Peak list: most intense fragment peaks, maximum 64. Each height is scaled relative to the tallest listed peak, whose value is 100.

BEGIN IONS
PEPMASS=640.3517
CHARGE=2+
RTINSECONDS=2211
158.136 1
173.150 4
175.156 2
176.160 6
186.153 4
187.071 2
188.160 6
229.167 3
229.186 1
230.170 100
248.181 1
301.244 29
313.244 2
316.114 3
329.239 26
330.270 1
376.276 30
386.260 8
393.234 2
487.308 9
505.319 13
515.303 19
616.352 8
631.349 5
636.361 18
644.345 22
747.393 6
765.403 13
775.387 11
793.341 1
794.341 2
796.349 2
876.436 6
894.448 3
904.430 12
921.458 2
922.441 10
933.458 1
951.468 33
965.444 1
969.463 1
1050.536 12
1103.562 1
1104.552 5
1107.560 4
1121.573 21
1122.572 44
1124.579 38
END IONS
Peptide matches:
- [TMT6plex]-VGEEMEK[TMT6plex] (confidence 99%)
PTMs: a TMT 6/10/11-plex tag on the N-terminus and a TMT 6/10/11-plex tag on K7
Monoisotopic mass: 1278.6895 Da
Precursor mass error: -0.5 ppm
Matched intensity: 68%
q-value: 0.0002
Neutral mass: 1278.689 Da
Stretches of unproven order: none
Explained peaks:
| m/z | ion |
|---|---|
| 187.071 | int GE |
| 230.170 | tag ion |
| 301.244 | a1 |
| 316.114 | int GEE |
| 329.239 | b1 |
| 376.276 | y1 |
| 386.260 | b2 |
| 487.308 | a3 |
| 505.319 | y2 |
| 515.303 | b3 |
| 616.352 | a4 |
| 631.349 | precursor-H2O++ |
| 636.361 | y3 |
| 644.345 | b4 |
| 747.393 | y4-H2O |
| 765.403 | y4 |
| 775.387 | b5 |
| 876.436 | y5-H2O |
| 894.448 | y5 |
| 904.430 | b6 |
| 933.458 | y6-H2O |
| 951.468 | y6 |

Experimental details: Organism: Drosophila melanogaster. Conditions of this sample: run type: fraction series; strain: w1118; material: thorax (skeletal muscle), male; mixed conditions: age 1 week and 8 weeks; fraction: 2. The protease used was trypsin. Acquisition: HCD on Orbitrap Fusion.